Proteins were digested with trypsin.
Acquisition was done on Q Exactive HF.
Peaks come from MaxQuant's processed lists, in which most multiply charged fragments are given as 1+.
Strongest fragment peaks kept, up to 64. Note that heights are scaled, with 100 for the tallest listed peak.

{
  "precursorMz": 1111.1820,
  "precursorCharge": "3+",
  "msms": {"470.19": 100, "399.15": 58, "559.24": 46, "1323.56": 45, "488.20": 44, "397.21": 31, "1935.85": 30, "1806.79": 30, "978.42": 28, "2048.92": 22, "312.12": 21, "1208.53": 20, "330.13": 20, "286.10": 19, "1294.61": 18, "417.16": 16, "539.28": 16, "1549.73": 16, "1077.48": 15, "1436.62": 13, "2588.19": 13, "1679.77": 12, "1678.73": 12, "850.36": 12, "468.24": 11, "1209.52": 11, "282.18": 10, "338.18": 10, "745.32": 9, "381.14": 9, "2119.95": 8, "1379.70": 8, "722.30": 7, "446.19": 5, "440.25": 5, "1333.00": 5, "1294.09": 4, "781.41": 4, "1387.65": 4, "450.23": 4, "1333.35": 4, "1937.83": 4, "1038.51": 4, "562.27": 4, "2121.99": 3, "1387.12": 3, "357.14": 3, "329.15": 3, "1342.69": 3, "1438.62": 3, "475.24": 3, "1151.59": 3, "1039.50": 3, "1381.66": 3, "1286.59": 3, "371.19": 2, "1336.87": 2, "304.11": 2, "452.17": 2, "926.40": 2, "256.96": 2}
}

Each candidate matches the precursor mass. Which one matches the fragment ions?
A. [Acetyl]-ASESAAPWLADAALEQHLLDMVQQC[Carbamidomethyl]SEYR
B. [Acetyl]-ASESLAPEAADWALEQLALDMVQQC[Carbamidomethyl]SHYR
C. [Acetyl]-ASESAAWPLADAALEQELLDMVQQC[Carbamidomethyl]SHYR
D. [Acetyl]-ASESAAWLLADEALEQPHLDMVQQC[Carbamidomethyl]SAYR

C. The number of matched b and y ions is 9 for A, 12 for B, 20 for C and 7 for D.

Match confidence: 99%
Annotation: 282.18: int(PLA), 286.10: int(SES-H2O), 304.11: int(SES), 312.12: b3-H2O, 330.13: b3, 338.18: y2, 371.19: int(LEQ), 397.21: int(PLAD), 399.15: b4-H2O, 417.16: b4, 468.24: int(PLADA), 470.19: b5-H2O, 475.24: y3, 488.20: b5, 539.28: int(PLADAA), 559.24: b6, 562.27: y4, 722.30: y5, 745.32: b7, 850.36: y6, 978.42: y7, 1077.48: y8, 1208.53: y9, 1323.56: y10, 1436.62: y11, 1549.73: y12, 1806.79: y14, 1935.85: y15, 2048.92: y16, 2119.95: y17